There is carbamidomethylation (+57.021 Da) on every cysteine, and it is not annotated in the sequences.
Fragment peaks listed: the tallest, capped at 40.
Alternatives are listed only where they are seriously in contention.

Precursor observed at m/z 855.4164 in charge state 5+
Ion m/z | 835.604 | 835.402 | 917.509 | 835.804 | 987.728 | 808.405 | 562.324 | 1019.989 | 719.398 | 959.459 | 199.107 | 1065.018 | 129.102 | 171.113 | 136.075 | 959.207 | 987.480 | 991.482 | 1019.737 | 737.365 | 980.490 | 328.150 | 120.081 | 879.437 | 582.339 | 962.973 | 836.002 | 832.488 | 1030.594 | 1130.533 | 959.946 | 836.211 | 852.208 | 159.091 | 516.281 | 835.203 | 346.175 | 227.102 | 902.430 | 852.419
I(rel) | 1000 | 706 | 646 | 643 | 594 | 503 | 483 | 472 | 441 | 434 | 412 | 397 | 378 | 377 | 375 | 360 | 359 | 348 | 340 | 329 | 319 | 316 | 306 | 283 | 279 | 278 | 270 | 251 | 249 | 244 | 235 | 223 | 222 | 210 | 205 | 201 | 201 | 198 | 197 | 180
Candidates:
  TPELNLDQFHDKTPYTIMFGPDKCGEDYKLHFIFR	90%
Molecular formula: C196H286N48O56S2
Mass error: +0.2 ppm
Matched intensity: 49%
Bonds covered: 11 of 34
Protein's organism: Homo sapiens
Neutral mass: 4272.046 Da
Order not fixed by the main ion series: L4-I17, P21-D27, Y28-K29, F32-R35
Fragment ions: 582.339 y4, 719.398 y5, 832.488 y6, 562.324 y8++, 962.973 y15++, 991.482 y16++, 1065.018 y17++, 1130.533 y18++, 835.203 y34^5, 199.107 b2, 328.150 b3, 171.113 a2, 120.081 immonium F, 136.075 immonium Y, 835.402 y34^5 13C, 835.604 y34^5 13C2, 835.804 y34^5 13C3

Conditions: Sample organism: Homo sapiens. Experimental condition: material: cell line; strain: OVCA433. Digested with trypsin. Fragmentation = HCD.